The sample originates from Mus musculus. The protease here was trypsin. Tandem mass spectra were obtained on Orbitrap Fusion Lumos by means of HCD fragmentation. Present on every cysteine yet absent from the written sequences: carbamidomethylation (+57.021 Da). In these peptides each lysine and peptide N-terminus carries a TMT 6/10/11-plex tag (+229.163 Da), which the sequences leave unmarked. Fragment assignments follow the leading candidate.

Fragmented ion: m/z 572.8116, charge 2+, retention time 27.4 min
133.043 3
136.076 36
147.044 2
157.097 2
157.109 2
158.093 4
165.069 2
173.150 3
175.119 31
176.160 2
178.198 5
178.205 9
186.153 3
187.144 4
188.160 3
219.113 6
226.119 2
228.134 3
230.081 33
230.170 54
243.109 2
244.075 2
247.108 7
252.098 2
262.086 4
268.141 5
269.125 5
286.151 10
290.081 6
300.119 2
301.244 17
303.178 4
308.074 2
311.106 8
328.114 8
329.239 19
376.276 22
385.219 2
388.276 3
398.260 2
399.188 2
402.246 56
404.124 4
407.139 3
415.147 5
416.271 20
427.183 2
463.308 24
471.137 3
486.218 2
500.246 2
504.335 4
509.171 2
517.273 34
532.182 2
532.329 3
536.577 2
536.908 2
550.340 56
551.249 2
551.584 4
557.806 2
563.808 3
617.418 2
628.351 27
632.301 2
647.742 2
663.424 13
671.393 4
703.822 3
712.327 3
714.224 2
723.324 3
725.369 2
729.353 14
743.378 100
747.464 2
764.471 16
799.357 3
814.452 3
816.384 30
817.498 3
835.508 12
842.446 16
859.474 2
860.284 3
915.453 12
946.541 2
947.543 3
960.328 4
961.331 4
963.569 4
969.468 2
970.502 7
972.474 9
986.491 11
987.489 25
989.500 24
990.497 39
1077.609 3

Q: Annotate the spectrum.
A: b5 743.38, y3 402.25, cleaved tag 230.17, y4 517.27, y1 175.12, y7 816.38, b4 628.35, b2 416.27, b1 329.24, a1 301.24, b6 842.45, y6 729.35, y2-NH3 286.15, internal PDD 328.11, b7 970.50, internal SPDD 415.15, y1-NH3 158.09, y2 303.18, internal VQ 228.13, a2 388.28, y6-NH3 712.33, a6 814.45, y7-NH3 799.36, prec-H2O++ 563.81, internal PDDV 427.18, y5 632.30, internal SPD 300.12, b2-H2O 398.26, y4-NH3 500.25, b5-H2O 725.37, y1-H2O 157.11, y3-NH3 385.22

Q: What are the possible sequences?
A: VSPDDVQR, confident

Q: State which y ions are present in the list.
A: y1, y2, y3, y4, y5, y6 and y7.

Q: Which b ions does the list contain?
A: b1, b2, b4, b5, b6 and b7.